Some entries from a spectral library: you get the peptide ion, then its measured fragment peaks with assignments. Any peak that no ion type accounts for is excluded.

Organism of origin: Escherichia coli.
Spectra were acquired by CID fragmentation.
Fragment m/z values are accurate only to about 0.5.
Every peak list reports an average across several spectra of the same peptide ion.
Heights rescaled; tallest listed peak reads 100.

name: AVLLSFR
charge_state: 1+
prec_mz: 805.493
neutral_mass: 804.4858
peaks:
  322.2: 8  # y2
  392.2: 20  # y3-NH3
  393.2: 2  # y3-NH3+i
  409.2: 10  # y3
  484.2: 9  # b5
  505.3: 28  # y4-NH3
  506.3: 4  # y4-NH3+i
  522.4: 10  # y4
  635.4: 9  # y5
  787.5: 95  # parent-H2O
  788.3: 100  # parent-NH3
How sure: near certain

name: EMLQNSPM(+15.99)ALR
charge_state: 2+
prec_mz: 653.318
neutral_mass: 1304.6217
peaks:
  261.2: 5  # b2
  288.3: 6  # y2
  356.3: 16  # b3-H2O
  357.3: 4  # b3-H2O+i
  359.3: 9  # y3
  458.0: 14  # y8-H2O(2+)
  484.2: 10  # b4-H2O
  485.4: 4  # b4-H2O+i
  502.3: 22  # b4
  503.3: 5  # b4+i
  506.3: 6  # y4
  514.5: 13  # y9-H2O(2+)
  523.3: 39  # y9(2+)
  598.3: 13  # b5-H2O
  603.3: 99  # y5
  604.3: 25  # y5+i
  616.3: 8  # b5
  672.4: 5  # y6-H2O
  685.3: 30  # b6-H2O
  690.4: 60  # y6
  691.4: 16  # y6+i
  703.4: 6  # b6
  704.4: 3  # b6+i
  786.4: 15  # y7-H2O
  787.4: 26  # y7-NH3
  788.5: 7  # y7-NH3+i
  804.4: 100  # y7
  805.4: 31  # y7+i
  915.5: 13  # y8-NH3
  916.5: 5  # y8-NH3+i
  932.5: 28  # y8
  933.5: 10  # y8+i
  1000.5: 4  # b9-H2O
  1045.6: 8  # y9
  1046.6: 4  # y9+i
  1113.6: 6  # b10-H2O
  1114.6: 6  # b10-NH3
  1131.5: 8  # b10
  1132.5: 4  # b10+i
How sure: near certain

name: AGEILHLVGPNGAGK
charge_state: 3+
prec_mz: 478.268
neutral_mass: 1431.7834
peaks:
  258.1: 9  # b3
  272.3: 13  # y6(2+)
  371.3: 6  # b4
  417.5: 23  # b8(2+)
  446.0: 15  # b9(2+)
  532.0: 67  # y11(2+)
  588.5: 100  # y12(2+)
  621.4: 8  # b6
  622.5: 3  # b6+i
  681.5: 85  # y14(2+)
  699.4: 16  # y8
  734.4: 14  # b7
  735.5: 4  # b7+i
  833.5: 10  # b8
  890.6: 2  # b9
How sure: near certain

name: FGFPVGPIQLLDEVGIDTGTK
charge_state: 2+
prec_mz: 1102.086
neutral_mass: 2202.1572
peaks:
  503.2: 2  # y5-H2O
  520.3: 4  # a5
  521.3: 9  # y5
  548.3: 7  # b5
  549.3: 3  # b5+i
  634.2: 5  # y6
  691.5: 15  # y7
  790.5: 9  # y8
  917.7: 9  # y18-H2O(2+)
  919.5: 11  # y9
  926.7: 100  # y18(2+)
  943.4: 3  # b9
  1000.1: 22  # y19(2+)
  1034.4: 12  # y10
  1035.6: 5  # y10+i
  1056.5: 5  # b10
  1147.6: 10  # y11
  1148.4: 6  # y11+i
  1284.7: 7  # b12
  1388.7: 8  # y13
  1413.8: 6  # b13
  1512.6: 9  # b14
  1598.8: 17  # y15
  1655.7: 29  # y16
  1683.1: 3  # b16
  1797.9: 7  # b17
How sure: near certain

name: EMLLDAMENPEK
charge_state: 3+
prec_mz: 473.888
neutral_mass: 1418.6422
peaks:
  261.2: 41  # b2
  373.3: 20  # y3
  374.3: 23  # y6(2+) or b3
  402.7: 11  # b7(2+)
  409.9: 21  # y7(2+)
  487.2: 36  # y4 or b4
  514.8: 8  # y9-H2O(2+)
  523.8: 43  # y9(2+)
  571.3: 12  # y10-H2O(2+)
  580.4: 43  # y10(2+)
  584.3: 14  # b5-H2O
  585.3: 6  # b5-H2O+i
  602.3: 15  # b5
  616.3: 100  # y5
  617.3: 23  # y5+i
  655.3: 19  # b6-H2O
  656.4: 5  # b6-H2O+i
  673.3: 54  # b6
  674.3: 11  # b6+i
  747.5: 22  # y6
  748.4: 5  # y6+i
  804.4: 8  # b7
  818.4: 4  # y7
How sure: near certain